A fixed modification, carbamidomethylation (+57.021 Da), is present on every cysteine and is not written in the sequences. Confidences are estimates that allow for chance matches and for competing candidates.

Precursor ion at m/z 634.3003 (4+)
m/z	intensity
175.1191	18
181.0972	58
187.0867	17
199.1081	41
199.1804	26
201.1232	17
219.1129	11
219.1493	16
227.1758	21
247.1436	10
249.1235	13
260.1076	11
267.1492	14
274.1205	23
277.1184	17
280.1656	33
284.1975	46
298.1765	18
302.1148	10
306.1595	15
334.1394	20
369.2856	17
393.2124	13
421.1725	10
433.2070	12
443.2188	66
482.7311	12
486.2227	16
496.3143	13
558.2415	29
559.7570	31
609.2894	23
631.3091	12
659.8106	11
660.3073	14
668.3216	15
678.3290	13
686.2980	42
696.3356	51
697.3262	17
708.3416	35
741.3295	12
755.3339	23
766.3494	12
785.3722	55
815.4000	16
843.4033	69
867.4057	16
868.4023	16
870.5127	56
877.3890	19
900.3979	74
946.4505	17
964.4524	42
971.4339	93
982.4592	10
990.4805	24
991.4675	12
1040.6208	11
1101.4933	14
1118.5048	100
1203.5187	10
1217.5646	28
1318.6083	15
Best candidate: KFSEGFFFEPTVFADVQDHMR
Match confidence: 99%
Lower-ranked matches: none found
Chemical formula: C118H164N28O33S
Precursor error: -0.6 ppm
Matched intensity: 68%
Cleavages seen: 15 of 20
Protein match: Aldehyde dehydrogenase domain-containing protein (M514_00083, A0A085NU01)
Position in protein: 371-391
Neutral mass: 2533.172 Da
Order not shown by the fragments: K1-F6
Labelled peaks: {"1118.5048": "y(9)", "971.4339": "y(8)", "900.3979": "y(7)", "843.4033": "b(7)", "443.2188": "y(3)", "181.0972": "PT-H2O internal", "785.3722": "y(6)", "696.3356": "b(6)", "686.2980": "y(5)", "199.1081": "PT internal", "708.3416": "y(12)²⁺", "280.1656": "PTV-H2O internal", "559.7570": "y(9)²⁺", "558.2415": "y(4)", "1217.5646": "y(10)", "990.4805": "b(8)", "609.2894": "y(10)²⁺", "334.1394": "EGF internal", "175.1191": "y(1)", "298.1765": "PTV internal", "201.1232": "TV internal", "277.1184": "FE internal", "486.2227": "y(8)²⁺", "219.1493": "VF-CO internal", "1318.6083": "y(11)", "306.1595": "y(2)", "1101.4933": "b(9)-H2O", "660.3073": "y(11)²⁺ M+1", "249.1235": "FE-CO internal", "678.3290": "b(6)-H2O", "433.2070": "VFAD internal", "631.3091": "PTVFAD internal", "219.1129": "FA internal", "659.8106": "y(11)²⁺", "421.1725": "FSEG internal", "247.1436": "VF internal"}

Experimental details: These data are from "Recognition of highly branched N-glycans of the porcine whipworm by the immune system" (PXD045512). The origin of the sample is Trichuris suis. The protease here was trypsin. Data were collected on Q Exactive.